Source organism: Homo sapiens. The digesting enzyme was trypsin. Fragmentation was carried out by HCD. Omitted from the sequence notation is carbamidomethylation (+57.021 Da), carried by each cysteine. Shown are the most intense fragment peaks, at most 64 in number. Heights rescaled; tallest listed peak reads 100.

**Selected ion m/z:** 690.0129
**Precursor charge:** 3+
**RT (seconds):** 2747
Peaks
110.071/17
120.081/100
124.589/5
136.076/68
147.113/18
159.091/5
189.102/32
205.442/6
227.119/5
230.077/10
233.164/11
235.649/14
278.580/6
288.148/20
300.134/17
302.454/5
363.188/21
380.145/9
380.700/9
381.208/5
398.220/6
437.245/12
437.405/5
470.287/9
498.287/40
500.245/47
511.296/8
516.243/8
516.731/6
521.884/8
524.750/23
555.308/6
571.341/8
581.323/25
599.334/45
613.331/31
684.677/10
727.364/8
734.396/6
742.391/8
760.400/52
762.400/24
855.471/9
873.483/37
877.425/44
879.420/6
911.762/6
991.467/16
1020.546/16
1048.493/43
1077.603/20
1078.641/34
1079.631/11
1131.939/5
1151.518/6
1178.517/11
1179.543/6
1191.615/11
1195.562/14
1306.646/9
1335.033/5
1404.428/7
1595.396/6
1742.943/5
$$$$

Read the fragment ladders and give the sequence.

The precursor is at m/z 690.0129, its charge is 3+, and its neutral mass is 2067.017 Da.

y series | from C-terminus | start H2O + H+ (19.018):
y1 147.113: +128.095 = K
y3 363.188: +216.075 = perhaps D + T, or E + S (order unknown)
y4 500.245: +137.057 = H
y5 613.331: +113.086 = L/I
y6 760.400: +147.069 = F
y7 873.483: +113.083 = L/I
y8 1020.546: +147.063 = F
y10 1191.615: +171.069 = perhaps G + N (order unknown)
y11 1306.646: +115.031 = D
Subtract the last y ion from the whole peptide (MH+): 761.38 = a gap that this step does not resolve

b ladder, read from the N-terminal end, beginning with a proton (1.007):
b2 288.148: +287.141 = perhaps M + R, or T + W (order unknown)
b4 498.287: +210.139 = perhaps L/I + P (order unknown)
b5 599.334: +101.047 = T
b6 762.400: +163.066 = Y
b7 877.425: +115.025 = D
b8 991.467: +114.042 = N
b9 1048.493: +57.026 = G
b10 1195.562: +147.069 = F

What the steps support is {287.141}{210.139}TYDNGFLFLH{216.075}K; they leave the rest open. L stands for leucine or isoleucine, which have the same mass.

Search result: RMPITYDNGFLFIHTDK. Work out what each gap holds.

287.141 = RM (calculated 287.142)
210.139 = PI (calculated 210.137)
216.075 = TD (calculated 216.075)
Total: 2067.025 Da calculated, 2067.017 Da from the precursor.

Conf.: confident, 99%
Ions assigned:
| m/z | ion |
|---|---|
| 110.071 | immonium H |
| 120.081 | immonium F |
| 136.076 | immonium Y |
| 147.113 | y1 |
| 230.077 | int DN |
| 288.148 | b2 |
| 363.188 | y3 |
| 380.145 | int TYD |
| 380.700 | y6++ |
| 398.220 | int FIH |
| 437.245 | y7++ |
| 498.287 | b4 |
| 500.245 | y4 |
| 524.750 | b9++ |
| 571.341 | a5 |
| 581.323 | b5-H2O |
| 599.334 | b5 |
| 613.331 | y5 |
| 742.391 | y6-H2O |
| 760.400 | y6 |
| 762.400 | b6 |
| 855.471 | y7-H2O |
| 873.483 | y7 |
| 877.425 | b7 |
| 991.467 | b8 |
| 1020.546 | y8 |
| 1048.493 | b9 |
| 1191.615 | y10 |
| 1195.562 | b10 |
| 1306.646 | y11 |